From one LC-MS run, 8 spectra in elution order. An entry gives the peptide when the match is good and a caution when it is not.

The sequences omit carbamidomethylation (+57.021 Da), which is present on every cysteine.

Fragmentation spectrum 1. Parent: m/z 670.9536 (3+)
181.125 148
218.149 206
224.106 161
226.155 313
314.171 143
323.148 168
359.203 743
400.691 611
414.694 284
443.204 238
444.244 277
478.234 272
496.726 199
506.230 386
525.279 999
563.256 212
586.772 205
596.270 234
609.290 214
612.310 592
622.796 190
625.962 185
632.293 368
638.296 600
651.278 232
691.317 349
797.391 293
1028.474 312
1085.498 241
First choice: [Gln->pyro-Glu]-QSLGHGQHGSGSGQSPS[Phospho]PSR
Estimated probability: 90%
Peaks accounted for:
181.125 148 ?
218.149 206 ?
224.106 161 ?
226.155 313 ?
314.171 143 ?
323.148 168 internal HGQ
359.203 743 y3
400.691 611 ?
414.694 284 b8++
443.204 238 b9++
444.244 277 ?
478.234 272 ?
496.726 199 ?
506.230 386 b5
525.279 999 y5-H3PO4
563.256 212 b6
586.772 205 ?
596.270 234 ?
609.290 214 ?
612.310 592 y6-H3PO4
622.796 190 ?
625.962 185 ?
632.293 368 ?
638.296 600 precursor-H3PO4+++
651.278 232 b14++
691.317 349 b7
797.391 293 y8-H3PO4
1028.474 312 y11-H3PO4
1085.498 241 y12-H3PO4

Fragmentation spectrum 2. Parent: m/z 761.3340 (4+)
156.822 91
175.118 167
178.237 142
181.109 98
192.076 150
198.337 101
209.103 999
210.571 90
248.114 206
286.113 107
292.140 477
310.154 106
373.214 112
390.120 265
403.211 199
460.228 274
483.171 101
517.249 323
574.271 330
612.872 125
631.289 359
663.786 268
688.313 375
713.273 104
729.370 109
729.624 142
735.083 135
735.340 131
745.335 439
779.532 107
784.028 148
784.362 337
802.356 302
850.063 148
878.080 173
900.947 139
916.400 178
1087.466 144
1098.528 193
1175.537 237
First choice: AHT[Phospho]PTPGIYMGRPTHSGGGGGGGGGGGGGGGGGGGR
Estimated probability: 45%
Runners-up: AHTPT[Phospho]PGIYMGRPTHSGGGGGGGGGGGGGGGGGGGR (prob. 30%); AHTPTPGIYMGRPTHS[Phospho]GGGGGGGGGGGGGGGGGGGR (prob. 10%); none of these (prob. 15%)
Too few site-determining ions to place the modification firmly.
Peaks accounted for (first sequence):
156.822 91 ?
175.118 167 y1
178.237 142 ?
181.109 98 a2
192.076 150 ?
198.337 101 ?
209.103 999 b2
210.571 90 ?
248.114 206 ?
286.113 107 ?
292.140 477 b3-H3PO4
310.154 106 ?
373.214 112 ?
390.120 265 b3
403.211 199 y5
460.228 274 y6
483.171 101 ?
517.249 323 y7
574.271 330 y8
612.872 125 ?
631.289 359 y9
663.786 268 ?
688.313 375 y10
713.273 104 ?
729.370 109 ?
729.624 142 ?
735.083 135 ?
735.340 131 ?
745.335 439 y11
779.532 107 ?
784.028 148 ?
784.362 337 ?
802.356 302 y12
850.063 148 ?
878.080 173 ?
900.947 139 ?
916.400 178 y14
1087.466 144 y17
1098.528 193 ?
1175.537 237 ?

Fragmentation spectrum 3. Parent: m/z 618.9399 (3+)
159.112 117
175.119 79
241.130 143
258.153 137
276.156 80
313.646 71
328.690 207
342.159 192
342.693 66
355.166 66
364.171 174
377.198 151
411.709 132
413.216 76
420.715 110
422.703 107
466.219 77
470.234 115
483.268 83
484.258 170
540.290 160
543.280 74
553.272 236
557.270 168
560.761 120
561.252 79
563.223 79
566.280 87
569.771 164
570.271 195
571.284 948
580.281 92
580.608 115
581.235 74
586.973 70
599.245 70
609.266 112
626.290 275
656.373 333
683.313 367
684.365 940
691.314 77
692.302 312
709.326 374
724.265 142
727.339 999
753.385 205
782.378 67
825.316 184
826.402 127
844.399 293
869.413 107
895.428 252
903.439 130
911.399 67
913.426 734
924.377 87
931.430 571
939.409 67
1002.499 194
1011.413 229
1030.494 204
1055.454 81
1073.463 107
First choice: TRPESICSVTS[Phospho]SGHEK
Estimated probability: 95%
Runners-up: TRPESICSVTSS[Phospho]GHEK (prob. 5%)
Too few site-determining ions to place the modification firmly.
Peaks accounted for (first sequence):
159.112 117 ?
175.119 79 ?
241.130 143 b2-NH3
258.153 137 b2
276.156 80 y2
313.646 71 y6-H3PO4++
328.690 207 ?
342.159 192 ?
342.693 66 b6++
355.166 66 ?
364.171 174 y7-H3PO4++
377.198 151 ?
411.709 132 ?
413.216 76 y3
420.715 110 ?
422.703 107 b7++
466.219 77 b8++
470.234 115 y4
483.268 83 ?
484.258 170 b4
540.290 160 ?
543.280 74 ?
553.272 236 b5-H2O
557.270 168 y5
560.761 120 ?
561.252 79 ?
563.223 79 ?
566.280 87 b10++
569.771 164 ?
570.271 195 ?
571.284 948 b5
580.281 92 ?
580.608 115 ?
581.235 74 ?
586.973 70 ?
599.245 70 ?
609.266 112 ?
626.290 275 y6-H3PO4
656.373 333 a6
683.313 367 ?
684.365 940 b6
691.314 77 ?
692.302 312 ?
709.326 374 ?
724.265 142 y6
727.339 999 y7-H3PO4
753.385 205 ?
782.378 67 ?
825.316 184 y7
826.402 127 b7-H2O
844.399 293 b7
869.413 107 ?
895.428 252 ?
903.439 130 a8
911.399 67 ?
913.426 734 b8-H2O
924.377 87 y8
931.430 571 b8
939.409 67 ?
1002.499 194 a9
1011.413 229 y9
1030.494 204 b9
1055.454 81 ?
1073.463 107 y10-H3PO4

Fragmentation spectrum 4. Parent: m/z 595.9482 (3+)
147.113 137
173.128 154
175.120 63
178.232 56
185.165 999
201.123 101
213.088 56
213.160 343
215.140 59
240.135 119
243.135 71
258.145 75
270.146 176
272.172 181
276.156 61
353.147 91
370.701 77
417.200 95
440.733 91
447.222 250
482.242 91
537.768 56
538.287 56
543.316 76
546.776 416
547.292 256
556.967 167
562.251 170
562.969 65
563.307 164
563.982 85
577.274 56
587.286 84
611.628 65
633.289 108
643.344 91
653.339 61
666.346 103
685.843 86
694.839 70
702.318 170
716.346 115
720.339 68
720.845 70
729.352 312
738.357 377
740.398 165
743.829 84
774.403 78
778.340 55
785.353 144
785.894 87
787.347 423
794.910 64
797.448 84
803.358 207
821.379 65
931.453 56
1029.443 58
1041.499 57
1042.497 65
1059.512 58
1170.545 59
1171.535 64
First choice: VISSIEQKTS[Phospho]ADGNEK
Estimated probability: 90%
Runners-up: VISSIEQKT[Phospho]SADGNEK (prob. 10%)
Too few site-determining ions to place the modification firmly.
Peaks accounted for (first sequence):
147.113 137 y1
173.128 154 internal IS-CO
175.120 63 ?
178.232 56 ?
185.165 999 a2
201.123 101 internal IS
213.088 56 ?
213.160 343 b2
215.140 59 internal IE-CO
240.135 119 ?
243.135 71 internal IE
258.145 75 y2-H2O
270.146 176 ?
272.172 181 ?
276.156 61 y2
353.147 91 ?
370.701 77 ?
417.200 95 internal SSIE
440.733 91 ?
447.222 250 y4
482.242 91 ?
537.768 56 ?
538.287 56 ?
543.316 76 ?
546.776 416 ?
547.292 256 ?
556.967 167 ?
562.251 170 y5
562.969 65 ?
563.307 164 ?
563.982 85 ?
577.274 56 b10++
587.286 84 ?
611.628 65 ?
633.289 108 y6
643.344 91 ?
653.339 61 ?
666.346 103 ?
685.843 86 ?
694.839 70 y13-H3PO4++
702.318 170 y7-H3PO4
716.346 115 ?
720.339 68 ?
720.845 70 ?
729.352 312 ?
738.357 377 y14-H3PO4++
740.398 165 b7-NH3
743.829 84 y13++
774.403 78 ?
778.340 55 y14-H2O++
785.353 144 ?
785.894 87 ?
787.347 423 y14++
794.910 64 y15-H3PO4++
797.448 84 ?
803.358 207 y8-H3PO4
821.379 65 ?
931.453 56 y9-H3PO4
1029.443 58 y9
1041.499 57 ?
1042.497 65 ?
1059.512 58 y10-H3PO4
1170.545 59 ?
1171.535 64 ?

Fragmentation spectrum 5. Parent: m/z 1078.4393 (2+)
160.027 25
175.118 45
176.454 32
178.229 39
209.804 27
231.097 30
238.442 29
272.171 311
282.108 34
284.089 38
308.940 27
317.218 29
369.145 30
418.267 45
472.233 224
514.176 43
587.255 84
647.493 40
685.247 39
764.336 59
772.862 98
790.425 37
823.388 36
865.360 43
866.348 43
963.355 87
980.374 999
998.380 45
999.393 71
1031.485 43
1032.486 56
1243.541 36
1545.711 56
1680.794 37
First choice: [Gln->pyro-Glu]-QGDETPSTNNGS[Phospho]DDEKTGLK
Estimated probability: 70%
Runners-up: [Gln->pyro-Glu]-QGDETPS[Phospho]TNNGSDDEKTGLK (prob. 10%); [Gln->pyro-Glu]-QGDETPST[Phospho]NNGSDDEKTGLK (prob. 5%)
Too few site-determining ions to place the modification firmly.
Peaks accounted for (first sequence):
160.027 25 ?
175.118 45 ?
176.454 32 ?
178.229 39 ?
209.804 27 ?
231.097 30 ?
238.442 29 ?
272.171 311 ?
282.108 34 ?
284.089 38 b3
308.940 27 ?
317.218 29 y3
369.145 30 ?
418.267 45 y4
472.233 224 ?
514.176 43 b5
587.255 84 ?
647.493 40 ?
685.247 39 ?
764.336 59 ?
772.862 98 y15-H3PO4++
790.425 37 y7
823.388 36 y16-H3PO4++
865.360 43 ?
866.348 43 ?
963.355 87 ?
980.374 999 ?
998.380 45 ?
999.393 71 ?
1031.485 43 y10-H3PO4
1032.486 56 y10-H3PO4 isotope
1243.541 36 y11
1545.711 56 ?
1680.794 37 ?

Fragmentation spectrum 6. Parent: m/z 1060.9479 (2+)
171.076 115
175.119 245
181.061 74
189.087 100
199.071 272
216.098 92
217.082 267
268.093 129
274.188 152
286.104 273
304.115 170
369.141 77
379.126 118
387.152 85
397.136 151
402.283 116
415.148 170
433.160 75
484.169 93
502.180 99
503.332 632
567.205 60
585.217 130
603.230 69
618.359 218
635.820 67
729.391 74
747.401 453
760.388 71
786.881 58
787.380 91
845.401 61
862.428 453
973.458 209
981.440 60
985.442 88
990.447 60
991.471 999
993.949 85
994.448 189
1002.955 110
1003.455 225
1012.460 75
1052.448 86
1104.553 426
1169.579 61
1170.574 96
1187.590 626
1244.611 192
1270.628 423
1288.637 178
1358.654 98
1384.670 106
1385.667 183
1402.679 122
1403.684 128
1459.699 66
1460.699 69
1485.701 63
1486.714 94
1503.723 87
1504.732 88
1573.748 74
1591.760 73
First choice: ESSESTNTT[Phospho]IEDEDTKVR
Estimated probability: 90%
Runners-up: ESSESTNT[Phospho]TIEDEDTKVR (prob. 5%)
Too few site-determining ions to place the modification firmly.
Peaks accounted for (first sequence):
171.076 115 ?
175.119 245 y1
181.061 74 ?
189.087 100 a2
199.071 272 b2-H2O
216.098 92 internal TN
217.082 267 b2
268.093 129 ?
274.188 152 y2
286.104 273 b3-H2O
304.115 170 b3
369.141 77 ?
379.126 118 ?
387.152 85 ?
397.136 151 ?
402.283 116 y3
415.148 170 b4-H2O
433.160 75 b4
484.169 93 ?
502.180 99 b5-H2O
503.332 632 y4
567.205 60 ?
585.217 130 ?
603.230 69 b6-H2O
618.359 218 y5
635.820 67 ?
729.391 74 y6-H2O
747.401 453 y6
760.388 71 ?
786.881 58 ?
787.380 91 ?
845.401 61 y7-NH3
862.428 453 y7
973.458 209 y8-H2O
981.440 60 ?
985.442 88 ?
990.447 60 ?
991.471 999 y8
993.949 85 ?
994.448 189 ?
1002.955 110 ?
1003.455 225 ?
1012.460 75 ?
1052.448 86 ?
1104.553 426 y9
1169.579 61 ?
1170.574 96 ?
1187.590 626 y10-H3PO4
1244.611 192 ?
1270.628 423 ?
1288.637 178 y11-H3PO4
1358.654 98 ?
1384.670 106 ?
1385.667 183 ?
1402.679 122 y12-H3PO4
1403.684 128 y12-H3PO4 isotope
1459.699 66 ?
1460.699 69 ?
1485.701 63 ?
1486.714 94 ?
1503.723 87 y13-H3PO4
1504.732 88 y13-H3PO4 isotope
1573.748 74 ?
1591.760 73 ?

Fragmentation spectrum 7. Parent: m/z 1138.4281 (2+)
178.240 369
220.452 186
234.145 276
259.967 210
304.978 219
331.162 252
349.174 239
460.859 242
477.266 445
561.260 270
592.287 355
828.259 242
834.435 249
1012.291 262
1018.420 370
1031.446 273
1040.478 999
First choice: KTS[Phospho]FDENDS[Phospho]EELEDKDSK
Estimated probability: 45%
Runners-up: KT[Phospho]SFDENDS[Phospho]EELEDKDSK (prob. 40%); none of these (prob. 15%)
Too few site-determining ions to place the modification firmly.
Peaks accounted for (first sequence):
178.240 369 ?
220.452 186 ?
234.145 276 y2
259.967 210 ?
304.978 219 ?
331.162 252 y3-H2O
349.174 239 y3
460.859 242 ?
477.266 445 y4
561.260 270 b5-H3PO4
592.287 355 y5
828.259 242 ?
834.435 249 y7
1012.291 262 ?
1018.420 370 ?
1031.446 273 ?
1040.478 999 ?

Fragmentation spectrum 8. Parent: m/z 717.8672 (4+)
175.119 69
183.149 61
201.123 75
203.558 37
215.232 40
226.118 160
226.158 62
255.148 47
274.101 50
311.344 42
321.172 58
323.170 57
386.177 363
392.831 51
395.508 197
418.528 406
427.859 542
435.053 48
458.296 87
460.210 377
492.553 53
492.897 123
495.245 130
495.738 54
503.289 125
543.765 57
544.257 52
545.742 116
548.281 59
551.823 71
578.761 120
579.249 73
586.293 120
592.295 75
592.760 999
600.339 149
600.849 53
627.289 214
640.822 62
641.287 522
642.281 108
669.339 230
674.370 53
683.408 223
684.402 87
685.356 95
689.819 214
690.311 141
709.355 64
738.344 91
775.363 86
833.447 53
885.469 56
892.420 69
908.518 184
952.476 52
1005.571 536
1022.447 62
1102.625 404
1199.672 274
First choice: VISHDRDS[Phospho]PPPPPPPPPPPQPQPTLK
Estimated probability: 70%
Runners-up: VIS[Phospho]HDRDSPPPPPPPPPPPQPQPTLK (prob. 20%)
Too few site-determining ions to place the modification firmly.
Peaks accounted for (first sequence):
175.119 69 ?
183.149 61 ?
201.123 75 internal IS
203.558 37 ?
215.232 40 ?
226.118 160 internal PQ
226.158 62 ?
255.148 47 ?
274.101 50 ?
311.344 42 ?
321.172 58 ?
323.170 57 internal PPQ
386.177 363 ?
392.831 51 ?
395.508 197 b10+++
418.528 406 ?
427.859 542 b11+++
435.053 48 ?
458.296 87 y4
460.210 377 b12+++
492.553 53 ?
492.897 123 ?
495.245 130 b9-H3PO4++
495.738 54 ?
503.289 125 y9++
543.765 57 b10-H3PO4++
544.257 52 ?
545.742 116 ?
548.281 59 internal PPQPQ
551.823 71 ?
578.761 120 ?
579.249 73 ?
586.293 120 ?
592.295 75 b11-H3PO4++
592.760 999 b10++
600.339 149 y11++
600.849 53 ?
627.289 214 ?
640.822 62 b12-H3PO4++
641.287 522 b11++
642.281 108 ?
669.339 230 ?
674.370 53 ?
683.408 223 y6
684.402 87 ?
685.356 95 ?
689.819 214 ?
690.311 141 ?
709.355 64 ?
738.344 91 b13++
775.363 86 ?
833.447 53 ?
885.469 56 ?
892.420 69 b8-H3PO4
908.518 184 y8
952.476 52 ?
1005.571 536 y9
1022.447 62 ?
1102.625 404 y10
1199.672 274 y11

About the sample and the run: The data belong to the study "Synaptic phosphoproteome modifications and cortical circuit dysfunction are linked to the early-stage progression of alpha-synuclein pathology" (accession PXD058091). Sample from Mus musculus. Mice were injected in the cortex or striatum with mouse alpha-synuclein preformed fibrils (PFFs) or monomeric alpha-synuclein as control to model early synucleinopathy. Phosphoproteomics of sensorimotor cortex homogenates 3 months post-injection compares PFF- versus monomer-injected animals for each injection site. Conditions of this sample: strain: C57; material: sensorimotor cortex homogenate; treatment: alpha-synuclein preformed fibrils; time: 3 months post-injection; extract: phosphopeptide enrichment (PolyMAC). Digestion enzyme: trypsin. Instrument: Orbitrap Fusion Lumos (fragmentation by HCD).